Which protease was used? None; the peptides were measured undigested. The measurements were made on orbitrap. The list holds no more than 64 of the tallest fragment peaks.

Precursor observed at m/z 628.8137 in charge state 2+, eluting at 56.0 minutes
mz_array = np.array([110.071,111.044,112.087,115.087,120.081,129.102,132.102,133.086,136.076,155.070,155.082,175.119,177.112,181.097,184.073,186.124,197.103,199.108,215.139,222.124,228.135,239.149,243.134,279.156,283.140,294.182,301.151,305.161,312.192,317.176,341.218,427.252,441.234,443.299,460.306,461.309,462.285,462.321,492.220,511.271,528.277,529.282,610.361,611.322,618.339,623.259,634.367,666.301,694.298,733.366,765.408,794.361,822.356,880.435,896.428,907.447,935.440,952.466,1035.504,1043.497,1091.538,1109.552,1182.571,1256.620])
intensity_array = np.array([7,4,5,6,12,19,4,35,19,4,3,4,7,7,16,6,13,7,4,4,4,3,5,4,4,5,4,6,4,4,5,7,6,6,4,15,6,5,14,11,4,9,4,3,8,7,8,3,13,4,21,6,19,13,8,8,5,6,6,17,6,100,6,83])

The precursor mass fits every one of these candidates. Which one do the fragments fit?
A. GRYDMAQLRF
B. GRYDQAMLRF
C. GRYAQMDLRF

A, that is, GRYDMAQLRF.

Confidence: 99%
Peak labels: 1256.620 precursor; 765.408 y6; 822.356 b7; 136.076 imm(Y); 1043.497 y8; 492.220 b4; 197.103 b2-NH3; 880.435 y7; 694.298 b6; 120.081 imm(F); 634.367 y5; 907.447 a8; 623.259 b5; 1182.571 y9-NH3; 305.161 y2-NH3; 794.361 a7; 1091.538 b9; 935.440 b8; 112.087 imm(R-NH3); 666.301 a6